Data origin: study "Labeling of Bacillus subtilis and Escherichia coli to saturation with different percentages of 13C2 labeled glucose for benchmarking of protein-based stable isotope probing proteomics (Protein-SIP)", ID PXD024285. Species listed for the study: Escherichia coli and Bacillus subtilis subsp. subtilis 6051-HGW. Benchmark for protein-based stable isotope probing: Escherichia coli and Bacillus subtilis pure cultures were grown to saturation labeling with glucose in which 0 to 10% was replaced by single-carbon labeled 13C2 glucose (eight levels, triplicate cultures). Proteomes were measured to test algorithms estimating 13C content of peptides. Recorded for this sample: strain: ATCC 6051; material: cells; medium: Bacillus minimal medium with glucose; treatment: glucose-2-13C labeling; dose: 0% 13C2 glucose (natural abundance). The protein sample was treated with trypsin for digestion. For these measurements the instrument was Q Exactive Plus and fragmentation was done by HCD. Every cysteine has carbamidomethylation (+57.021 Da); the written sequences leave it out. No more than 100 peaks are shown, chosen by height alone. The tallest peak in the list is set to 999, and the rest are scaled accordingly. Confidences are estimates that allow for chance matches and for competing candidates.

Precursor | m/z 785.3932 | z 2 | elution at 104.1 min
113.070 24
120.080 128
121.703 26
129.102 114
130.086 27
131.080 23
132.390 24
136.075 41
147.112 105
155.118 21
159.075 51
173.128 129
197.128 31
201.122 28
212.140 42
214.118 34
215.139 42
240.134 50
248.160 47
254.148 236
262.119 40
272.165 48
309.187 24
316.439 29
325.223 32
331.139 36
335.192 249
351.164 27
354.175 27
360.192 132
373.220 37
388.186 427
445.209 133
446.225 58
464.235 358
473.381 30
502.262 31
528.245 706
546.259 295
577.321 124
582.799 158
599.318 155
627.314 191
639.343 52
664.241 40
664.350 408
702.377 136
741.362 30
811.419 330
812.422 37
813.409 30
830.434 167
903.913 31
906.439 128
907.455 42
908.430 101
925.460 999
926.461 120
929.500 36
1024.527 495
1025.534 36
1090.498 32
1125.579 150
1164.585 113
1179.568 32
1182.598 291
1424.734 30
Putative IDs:
* (pyro)-QYLGTVNFSIESTK	99%
Mods: cyclisation to pyroglutamate on the N-terminus; Source protein: Amidase enhancer (lytB, Q02113); Location: 394-407; Order not shown by the fragments: Q1-L3
Assignments: 120.080 -> imm. F, 129.102 -> y1-H2O+, 130.086 -> y1-NH3+, 131.080 -> int GT-CO, 136.075 -> imm. Y, 147.112 -> y1+, 159.075 -> int GT, 173.128 -> int TV-CO, 201.122 -> int TV, 214.118 -> int VN, 248.160 -> y2+, 262.119 -> int NF, 335.192 -> y3+, 360.192 -> a3+, 388.186 -> b3+, 445.209 -> b4+, 446.225 -> y4-H2O+, 464.235 -> y4+, 528.245 -> b5-H2O+, 546.259 -> b5+, 577.321 -> y5+, 582.799 -> y11-H2O++, 627.314 -> b6-H2O+, 639.343 -> y12-H2O++, 664.350 -> y6+, 741.362 -> b7-H2O+, 811.419 -> y7+, 812.422 -> y7+ isotope, 906.439 -> b8+, 907.455 -> y8-H2O+, 908.430 -> y8-NH3+, 925.460 -> y8+, 926.461 -> y8+ isotope, 1024.527 -> y9+, 1025.534 -> y9+ isotope, 1125.579 -> y10+, 1164.585 -> y11-H2O+, 1182.598 -> y11+
Probably co-isolated: GKNVVGTYSIEEFVQSLETPR (3+, m/z 785.07): 373.220 -> y3+, 502.262 -> y4+, 702.377 -> y6+, 830.434 -> y7+, 929.500 -> y8+